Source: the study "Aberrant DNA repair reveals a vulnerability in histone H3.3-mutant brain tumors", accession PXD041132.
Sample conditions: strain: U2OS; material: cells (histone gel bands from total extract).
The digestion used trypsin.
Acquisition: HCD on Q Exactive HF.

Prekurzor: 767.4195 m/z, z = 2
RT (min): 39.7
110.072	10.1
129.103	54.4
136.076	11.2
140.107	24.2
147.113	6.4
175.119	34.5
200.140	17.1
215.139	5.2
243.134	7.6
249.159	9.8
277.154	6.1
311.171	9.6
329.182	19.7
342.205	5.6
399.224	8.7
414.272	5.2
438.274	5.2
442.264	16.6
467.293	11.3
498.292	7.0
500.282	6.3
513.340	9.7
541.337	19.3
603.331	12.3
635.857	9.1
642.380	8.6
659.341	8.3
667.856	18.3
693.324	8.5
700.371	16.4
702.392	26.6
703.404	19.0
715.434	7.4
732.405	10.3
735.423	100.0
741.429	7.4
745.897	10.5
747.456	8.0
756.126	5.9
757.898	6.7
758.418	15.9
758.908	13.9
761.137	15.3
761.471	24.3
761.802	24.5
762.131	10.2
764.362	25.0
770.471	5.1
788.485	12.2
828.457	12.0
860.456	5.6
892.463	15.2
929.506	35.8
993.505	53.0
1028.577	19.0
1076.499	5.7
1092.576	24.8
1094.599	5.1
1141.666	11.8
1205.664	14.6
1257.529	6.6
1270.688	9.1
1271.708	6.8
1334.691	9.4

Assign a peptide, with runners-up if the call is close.
AKELVTKAEM[Oxidation]LER
Reliability: 0.99
Other possibilities: none in contention

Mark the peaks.
y1+ = 175.119; b2+ = 200.140; b3-H2O+ = 311.171; b3+ = 329.182; int(ELV) = 342.205; a4+ = 414.272; b4+ = 442.264; y4-CH4SO+ = 500.282; a5+ = 513.340; b5+ = 541.337; y10++ = 603.331; y11-CH4SO++ = 635.857; b6+ = 642.380; y11-NH3++ = 659.341; y11++ = 667.856; y5+ = 693.324; precursor-CH4SO++ = 735.423; precursor-H2O++ = 758.418; precursor-NH3++ = 758.908; y6+ = 764.362; b7+ = 770.471; y7-CH4SO+ = 828.457; y7+ = 892.463; y8-CH4SO+ = 929.506; y8+ = 993.505; y9-CH4SO+ = 1028.577; y9+ = 1092.576; y10-CH4SO+ = 1141.666; y10+ = 1205.664; y11+ = 1334.691

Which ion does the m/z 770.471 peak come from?
You are looking at b7+ at m/z 770.471, which corresponds to the first 7 residues (AKELVTK), charge 1+.